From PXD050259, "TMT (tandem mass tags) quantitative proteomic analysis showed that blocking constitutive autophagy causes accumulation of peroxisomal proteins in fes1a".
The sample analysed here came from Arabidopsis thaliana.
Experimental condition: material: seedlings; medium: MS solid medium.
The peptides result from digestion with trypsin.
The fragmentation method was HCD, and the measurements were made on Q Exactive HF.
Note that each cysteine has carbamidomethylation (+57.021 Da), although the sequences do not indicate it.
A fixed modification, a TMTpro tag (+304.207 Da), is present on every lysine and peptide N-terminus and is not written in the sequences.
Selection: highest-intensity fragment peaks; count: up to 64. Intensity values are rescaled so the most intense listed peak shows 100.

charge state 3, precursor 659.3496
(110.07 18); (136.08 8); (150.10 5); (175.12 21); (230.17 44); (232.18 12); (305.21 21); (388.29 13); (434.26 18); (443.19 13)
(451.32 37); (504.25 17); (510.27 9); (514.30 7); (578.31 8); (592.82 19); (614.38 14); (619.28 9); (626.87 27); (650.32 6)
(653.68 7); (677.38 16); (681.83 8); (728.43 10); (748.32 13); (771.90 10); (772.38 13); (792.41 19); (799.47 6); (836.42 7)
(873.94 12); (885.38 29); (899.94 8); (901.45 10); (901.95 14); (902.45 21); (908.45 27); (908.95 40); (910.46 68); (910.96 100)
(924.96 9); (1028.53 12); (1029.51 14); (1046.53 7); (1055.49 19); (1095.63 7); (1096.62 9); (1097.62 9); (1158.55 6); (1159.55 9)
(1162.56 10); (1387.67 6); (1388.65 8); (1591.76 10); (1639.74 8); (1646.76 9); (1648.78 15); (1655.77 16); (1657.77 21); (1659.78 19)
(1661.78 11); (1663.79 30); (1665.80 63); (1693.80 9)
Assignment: ESGVDRDNANYK (confident)
Intensity explained: 19%
Explained peaks: 136.08 immonium Y; 305.21 tag ion; 434.26 b1; 451.32 y1; 578.31 b3; 592.82 y7 2+; 614.38 y2; 653.68 parent-NH3 3+; 677.38 b4; 681.83 b10 2+; 728.43 y3; 771.90 y11 2+; 792.41 b5; 799.47 y4; 1028.53 y6